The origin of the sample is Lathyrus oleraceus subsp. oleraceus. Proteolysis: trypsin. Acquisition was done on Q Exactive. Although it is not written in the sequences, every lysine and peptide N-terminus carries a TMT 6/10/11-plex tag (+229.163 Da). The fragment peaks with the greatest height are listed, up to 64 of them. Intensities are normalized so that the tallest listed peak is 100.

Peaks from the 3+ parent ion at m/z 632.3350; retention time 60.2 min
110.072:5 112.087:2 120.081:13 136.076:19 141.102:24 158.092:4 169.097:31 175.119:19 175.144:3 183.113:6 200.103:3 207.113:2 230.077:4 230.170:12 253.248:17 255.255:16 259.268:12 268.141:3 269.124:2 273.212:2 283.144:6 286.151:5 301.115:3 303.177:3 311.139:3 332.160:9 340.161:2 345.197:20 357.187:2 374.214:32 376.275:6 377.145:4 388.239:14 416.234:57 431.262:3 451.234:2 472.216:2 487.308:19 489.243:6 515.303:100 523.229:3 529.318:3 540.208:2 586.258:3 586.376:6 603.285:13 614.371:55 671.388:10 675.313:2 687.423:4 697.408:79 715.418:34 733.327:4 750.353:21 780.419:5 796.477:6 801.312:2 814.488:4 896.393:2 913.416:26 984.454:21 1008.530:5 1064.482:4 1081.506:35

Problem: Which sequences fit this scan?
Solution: DAVVTVPAYFNDAQR (prob. 0.99)

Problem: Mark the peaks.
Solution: b3 (515.30) | b5-H2O (697.41) | b2 (416.23) | b4 (614.37) | y9 (1081.51) | b5 (715.42) | y3 (374.21) | internal-PA (169.10) | y7 (913.42) | internal-PA-CO (141.10) | y8 (984.45) | y6 (750.35) | b1 (345.20) | immonium Y (136.08) | a3 (487.31) | y1 (175.12) | a2 (388.24) | y5 (603.29) | immonium F (120.08) | whole tag (230.17) | internal-PAY (332.16) | b6-H2O (796.48) | a4 (586.38) | y4 (489.24) | internal-YF-CO (283.14) | y2-NH3 (286.15) | y1-NH3 (158.09) | internal-FND (377.15) | y9-NH3 (1064.48) | internal-ND (230.08) | a5 (687.42) | b6 (814.49) | y6-NH3 (733.33) | internal-NDA (301.12) | internal-YF (311.14) | y5-NH3 (586.26) | y2 (303.18) | internal-AQ (200.10) | y7-NH3 (896.39) | immonium R-NH3 (112.09) | y4-NH3 (472.22) | y3-NH3 (357.19) | internal-YFND (540.21)